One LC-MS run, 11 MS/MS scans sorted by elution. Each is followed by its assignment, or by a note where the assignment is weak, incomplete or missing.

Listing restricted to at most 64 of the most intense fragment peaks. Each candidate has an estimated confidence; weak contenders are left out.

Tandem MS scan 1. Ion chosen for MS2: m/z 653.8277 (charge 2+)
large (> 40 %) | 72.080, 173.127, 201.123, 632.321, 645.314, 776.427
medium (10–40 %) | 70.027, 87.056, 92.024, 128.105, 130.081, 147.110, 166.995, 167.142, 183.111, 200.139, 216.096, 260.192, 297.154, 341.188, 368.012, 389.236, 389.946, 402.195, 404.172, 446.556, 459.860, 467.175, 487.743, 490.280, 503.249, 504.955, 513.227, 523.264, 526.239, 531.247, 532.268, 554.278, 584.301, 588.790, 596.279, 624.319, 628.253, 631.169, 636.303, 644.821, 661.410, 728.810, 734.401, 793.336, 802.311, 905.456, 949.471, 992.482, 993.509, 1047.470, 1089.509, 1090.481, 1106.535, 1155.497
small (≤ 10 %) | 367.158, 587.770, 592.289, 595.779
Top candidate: VTNSEDK(carb)TELK
Confidence: fairly confident
Alternatives: nothing close
Formula: C53H91N15O23
Precursor neutral mass: 1305.641 Da
Matched peaks:
mz,ion
72.08,imm. V
87.06,imm. N
147.11,y1
173.13,a2
183.11,b2-H2O
201.12,b2
216.10,internal-TN
260.19,y2
297.15,b3-H2O
389.24,y3
402.20,b4
487.74,y8-H2O^2
490.28,y4
513.23,b5-H2O
531.25,b5
595.78,y10-NH3^2
628.25,b6-H2O
644.82,p-H2O^2
645.31,p-NH3^2
776.43,y6
905.46,y7
992.48,y8
1047.47,b9
1089.51,y9-NH3
1106.54,y9

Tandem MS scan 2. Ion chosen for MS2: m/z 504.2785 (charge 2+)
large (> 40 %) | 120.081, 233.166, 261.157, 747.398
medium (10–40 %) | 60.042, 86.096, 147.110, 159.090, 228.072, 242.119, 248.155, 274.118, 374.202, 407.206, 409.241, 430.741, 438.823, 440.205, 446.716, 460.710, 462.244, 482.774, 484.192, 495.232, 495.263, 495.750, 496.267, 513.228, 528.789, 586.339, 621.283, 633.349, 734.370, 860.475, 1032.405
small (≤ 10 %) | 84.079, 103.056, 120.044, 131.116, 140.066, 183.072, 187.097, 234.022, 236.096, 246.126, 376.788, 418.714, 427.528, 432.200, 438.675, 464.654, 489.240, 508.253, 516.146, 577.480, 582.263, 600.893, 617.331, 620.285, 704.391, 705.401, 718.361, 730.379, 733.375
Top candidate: FLNDK(carb)VTK
Confidence: leaning
Alternatives: FLNDKVTK(carb), doubtful
Precursor neutral mass: 1006.542 Da
Matched peaks for the leading candidate:
mz,ion
84.08,imm. K-NH3
86.10,imm. L/I
120.08,imm. F
147.11,y1
233.17,a2
248.16,y2
261.16,b2
374.20,y6^2
430.74,y7^2
495.26,p-H2O^2
633.35,y5
747.40,y6
860.48,y7

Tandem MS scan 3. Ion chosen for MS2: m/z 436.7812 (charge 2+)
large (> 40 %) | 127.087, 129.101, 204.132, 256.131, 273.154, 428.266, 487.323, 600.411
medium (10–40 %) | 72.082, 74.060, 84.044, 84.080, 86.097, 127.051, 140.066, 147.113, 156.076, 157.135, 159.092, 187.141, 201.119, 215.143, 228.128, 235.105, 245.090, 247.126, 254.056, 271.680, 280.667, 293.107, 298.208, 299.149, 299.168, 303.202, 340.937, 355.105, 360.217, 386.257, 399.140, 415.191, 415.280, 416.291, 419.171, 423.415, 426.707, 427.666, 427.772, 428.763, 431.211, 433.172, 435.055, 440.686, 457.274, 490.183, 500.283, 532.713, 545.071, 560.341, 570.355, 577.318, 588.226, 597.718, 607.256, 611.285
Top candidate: TK(carb)LALVGK
Confidence: fairly confident
Alternatives: nothing close
Formula: C39H73N11O11
Source protein: Leucine aminopeptidase 3 (L484_002874, W9RX96)
Protein positions: 341-348
Precursor neutral mass: 871.548 Da
Matched peaks:
mz,ion
72.08,imm. V
74.06,a1
84.08,imm. K-NH3
86.10,imm. L/I
129.10,y1-H2O
147.11,y1
204.13,y2
256.13,b2-NH3
273.15,b2
303.20,y3
386.26,y7^2
416.29,y4
427.77,p-H2O^2
428.27,p-NH3^2
457.27,b4
487.32,y5
570.36,b5
600.41,y6

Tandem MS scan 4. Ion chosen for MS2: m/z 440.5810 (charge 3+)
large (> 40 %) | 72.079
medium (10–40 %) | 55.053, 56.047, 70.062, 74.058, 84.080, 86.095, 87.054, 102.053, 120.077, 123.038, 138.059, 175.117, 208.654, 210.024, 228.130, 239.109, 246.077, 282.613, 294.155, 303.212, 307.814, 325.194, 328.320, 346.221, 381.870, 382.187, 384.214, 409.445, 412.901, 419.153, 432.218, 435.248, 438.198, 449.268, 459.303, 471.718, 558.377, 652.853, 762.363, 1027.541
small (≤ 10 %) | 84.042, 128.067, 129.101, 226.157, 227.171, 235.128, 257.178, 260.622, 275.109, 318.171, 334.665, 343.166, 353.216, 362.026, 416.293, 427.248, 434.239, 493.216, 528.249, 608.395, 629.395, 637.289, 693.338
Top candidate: FKEIDEVIK(carb)R
Confidence: tentative
Alternatives: nothing close
Precursor neutral mass: 1318.721 Da
Matched peaks:
mz,ion
72.08,imm. V
84.08,imm. K-NH3
86.10,imm. L/I
175.12,y1
346.22,y2
449.27,y7-H2O^2
459.30,y3
558.38,y4
762.36,b6
1027.54,y8-NH3

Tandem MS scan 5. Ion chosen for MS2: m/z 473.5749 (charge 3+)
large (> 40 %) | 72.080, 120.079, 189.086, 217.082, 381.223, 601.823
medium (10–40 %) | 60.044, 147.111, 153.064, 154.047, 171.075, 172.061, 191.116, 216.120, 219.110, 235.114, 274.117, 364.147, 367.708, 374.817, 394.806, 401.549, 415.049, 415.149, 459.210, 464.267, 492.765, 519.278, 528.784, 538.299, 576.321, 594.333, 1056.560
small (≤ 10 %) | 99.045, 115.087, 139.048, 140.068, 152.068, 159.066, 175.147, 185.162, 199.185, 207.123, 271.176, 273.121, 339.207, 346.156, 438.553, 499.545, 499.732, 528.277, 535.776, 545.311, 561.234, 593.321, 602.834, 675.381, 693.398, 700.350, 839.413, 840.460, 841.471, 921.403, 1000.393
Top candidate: SEFAGSFVNVPHK
Confidence: confident
Alternatives: nothing close
Formula: C65H95N17O19
Source protein: Polyphenol oxidase (L484_012127, W9S222)
Protein positions: 526-538
Precursor neutral mass: 1417.703 Da
Matched peaks:
mz,ion
60.04,a1
72.08,imm. V
120.08,imm. F
147.11,y1
189.09,a2
191.12,y3^2
217.08,b2
219.11,internal-FA
364.15,b3
381.22,y3
401.55,y11^3
492.77,y9^2
519.28,y10-H2O^2
528.28,y10^2
561.23,b6-H2O
594.33,y5
601.82,y11^2
693.40,y6
840.46,y7
841.47,y7 13C
921.40,b9-H2O

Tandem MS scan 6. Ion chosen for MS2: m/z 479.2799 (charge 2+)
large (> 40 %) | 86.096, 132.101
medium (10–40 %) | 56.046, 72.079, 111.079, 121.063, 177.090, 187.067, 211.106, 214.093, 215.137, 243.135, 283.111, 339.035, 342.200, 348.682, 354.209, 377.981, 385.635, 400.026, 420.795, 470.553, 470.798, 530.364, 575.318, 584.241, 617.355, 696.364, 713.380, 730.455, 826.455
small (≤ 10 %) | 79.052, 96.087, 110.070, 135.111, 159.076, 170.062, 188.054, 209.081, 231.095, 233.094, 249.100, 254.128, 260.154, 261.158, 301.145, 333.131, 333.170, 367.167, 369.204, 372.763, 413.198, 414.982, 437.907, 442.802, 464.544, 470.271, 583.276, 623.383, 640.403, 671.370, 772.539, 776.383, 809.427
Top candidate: no reliable match
Precursor neutral mass: 956.545 Da

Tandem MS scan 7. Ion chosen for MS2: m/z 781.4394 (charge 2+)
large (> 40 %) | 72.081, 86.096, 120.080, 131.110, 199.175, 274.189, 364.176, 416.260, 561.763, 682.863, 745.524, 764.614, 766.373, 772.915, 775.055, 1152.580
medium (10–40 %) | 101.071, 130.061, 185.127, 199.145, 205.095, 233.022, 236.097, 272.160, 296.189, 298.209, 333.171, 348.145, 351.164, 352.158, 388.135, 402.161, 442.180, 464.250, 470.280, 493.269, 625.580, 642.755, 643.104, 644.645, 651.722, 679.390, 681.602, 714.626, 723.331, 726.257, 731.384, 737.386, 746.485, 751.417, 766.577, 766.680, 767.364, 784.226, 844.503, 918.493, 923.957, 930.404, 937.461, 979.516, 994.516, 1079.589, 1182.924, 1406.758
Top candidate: none found
Precursor neutral mass: 1560.864 Da

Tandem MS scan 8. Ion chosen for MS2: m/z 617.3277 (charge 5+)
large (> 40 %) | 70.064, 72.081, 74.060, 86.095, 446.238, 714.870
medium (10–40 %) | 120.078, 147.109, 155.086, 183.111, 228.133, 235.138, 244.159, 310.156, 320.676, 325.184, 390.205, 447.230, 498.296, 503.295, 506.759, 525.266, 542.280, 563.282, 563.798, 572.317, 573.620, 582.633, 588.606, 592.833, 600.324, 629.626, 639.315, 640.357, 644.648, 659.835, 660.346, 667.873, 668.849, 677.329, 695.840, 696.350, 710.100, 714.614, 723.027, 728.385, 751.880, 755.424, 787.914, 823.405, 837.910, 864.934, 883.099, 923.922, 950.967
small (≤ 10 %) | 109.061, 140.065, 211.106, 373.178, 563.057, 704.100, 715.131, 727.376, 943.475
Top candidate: LNPLVSHLSLYDIAATPGVAADVSHINTR, carrying a potassium ion in place of a proton (+37.956 Da) at an undetermined site
Confidence: tentative
Alternatives: nothing close
Precursor neutral mass: 3081.602 Da
Matched peaks:
mz,ion
70.06,imm. P
72.08,imm. V
74.06,imm. T
86.10,imm. L/I
211.11,b2-NH3
228.13,b2
320.68,y5^2
325.18,b3
373.18,y3-NH3
390.21,y3
446.24,y13^3
503.30,y4
506.76,y9^2
542.28,y10^2
640.36,y5
659.84,y13-H2O^2
660.35,y13-NH3^2
668.85,y13^2
695.84,b12^2
727.38,y6
787.91,b14^2
823.41,b15^2
864.93,b16-H2O^2
950.97,b18^2

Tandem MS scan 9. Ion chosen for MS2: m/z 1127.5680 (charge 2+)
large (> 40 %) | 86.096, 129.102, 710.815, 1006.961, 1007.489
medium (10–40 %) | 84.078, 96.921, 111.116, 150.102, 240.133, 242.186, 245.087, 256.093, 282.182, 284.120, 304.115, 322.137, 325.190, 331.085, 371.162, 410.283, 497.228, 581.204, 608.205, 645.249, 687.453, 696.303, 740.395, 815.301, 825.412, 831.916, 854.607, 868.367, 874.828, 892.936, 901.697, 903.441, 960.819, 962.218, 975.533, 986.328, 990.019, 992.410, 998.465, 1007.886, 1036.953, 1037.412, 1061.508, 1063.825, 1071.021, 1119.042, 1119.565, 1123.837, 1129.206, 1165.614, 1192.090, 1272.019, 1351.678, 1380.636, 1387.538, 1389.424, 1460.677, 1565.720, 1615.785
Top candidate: IKPADNTYSFNELVSLWEK
Confidence: tentative
Alternatives: nothing close
Precursor neutral mass: 2253.121 Da
Matched peaks:
mz,ion
86.10,imm. L/I
129.10,y1-H2O
242.19,b2
284.12,internal-PAD
410.28,b4
740.40,b7
831.92,b15-NH3^2
903.44,b8
998.47,y17-NH3^2
1006.96,y17^2
1071.02,y18^2
1119.04,p-NH3^2
1119.57,b10-H2O
1351.68,y11
1380.64,b12
1615.79,y13

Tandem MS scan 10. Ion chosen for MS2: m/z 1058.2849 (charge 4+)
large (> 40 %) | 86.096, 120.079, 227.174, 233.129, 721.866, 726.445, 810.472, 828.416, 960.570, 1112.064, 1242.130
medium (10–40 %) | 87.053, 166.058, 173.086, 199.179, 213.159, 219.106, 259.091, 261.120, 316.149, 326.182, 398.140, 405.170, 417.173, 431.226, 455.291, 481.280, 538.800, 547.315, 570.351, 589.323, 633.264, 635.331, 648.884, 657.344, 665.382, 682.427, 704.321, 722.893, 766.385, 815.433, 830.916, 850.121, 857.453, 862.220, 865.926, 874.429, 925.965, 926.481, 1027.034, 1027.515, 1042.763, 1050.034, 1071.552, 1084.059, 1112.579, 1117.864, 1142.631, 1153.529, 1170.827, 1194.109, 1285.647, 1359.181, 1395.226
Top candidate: LIGK(carb)NIQTC(cam)LEEAFSPYGISDWNSVFWAPHPGGAAIIK
Confidence: doubtful
Alternatives: nothing close
Precursor neutral mass: 4229.110 Da
Matched peaks:
mz,ion
86.10,imm. L/I
87.05,imm. N
120.08,imm. F
199.18,a2
227.17,b2
233.13,internal-PY-CO
259.09,internal-EE
261.12,internal-PY
316.15,internal-ISD
431.23,internal-PYGI
455.29,b4
657.34,b11^2
665.38,b6-NH3
682.43,b6
721.87,b12^2
726.45,y8
810.47,b7
828.42,y23^3
830.92,b14^2
865.93,b15-NH3^2
874.43,b15^2
925.97,y17^2
960.57,y10
1027.03,y19^2
1071.55,b9
1112.06,y21^2
1242.13,y23^2
1285.65,y24^2
1359.18,y25^2

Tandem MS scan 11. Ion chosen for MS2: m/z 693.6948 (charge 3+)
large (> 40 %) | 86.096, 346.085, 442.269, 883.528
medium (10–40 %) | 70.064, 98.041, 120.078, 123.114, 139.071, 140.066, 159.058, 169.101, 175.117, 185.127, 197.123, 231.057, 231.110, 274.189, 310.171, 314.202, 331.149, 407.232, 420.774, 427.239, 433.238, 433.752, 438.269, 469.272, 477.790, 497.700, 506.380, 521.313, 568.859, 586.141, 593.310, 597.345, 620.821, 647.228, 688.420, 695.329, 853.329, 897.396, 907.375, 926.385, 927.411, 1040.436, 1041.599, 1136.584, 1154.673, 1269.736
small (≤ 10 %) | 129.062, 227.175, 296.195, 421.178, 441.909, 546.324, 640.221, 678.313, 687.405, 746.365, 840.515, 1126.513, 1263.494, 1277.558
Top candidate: DDDFFTALISAPVEK(carb)LVR
Confidence: fairly confident
Alternatives: nothing close
Formula: C94H147N23O30
Precursor neutral mass: 2078.063 Da
Matched peaks:
mz,ion
70.06,imm. P
86.10,imm. L/I
120.08,imm. F
175.12,y1
185.13,internal-AL
227.18,internal-LI
231.06,b2
274.19,y2
346.09,b3
433.24,internal-FTAL
433.75,y7-NH3^2
442.27,y7^2
469.27,y8-NH3^2
477.79,y8^2
521.31,y9^2
640.22,b5
687.41,y5
883.53,y7
907.38,b8-H2O
1041.60,y9
1154.67,y10

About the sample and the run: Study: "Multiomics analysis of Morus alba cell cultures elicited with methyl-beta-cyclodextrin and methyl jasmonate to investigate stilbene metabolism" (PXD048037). Organism(s): Morus alba. Sample conditions: material: suspension culture cells; extract: total protein, phenol extraction, tryptic digest. The protease used was trypsin. Fragment spectra were generated by CID and measured on 6550 iFunnel Q-TOF LC/MS.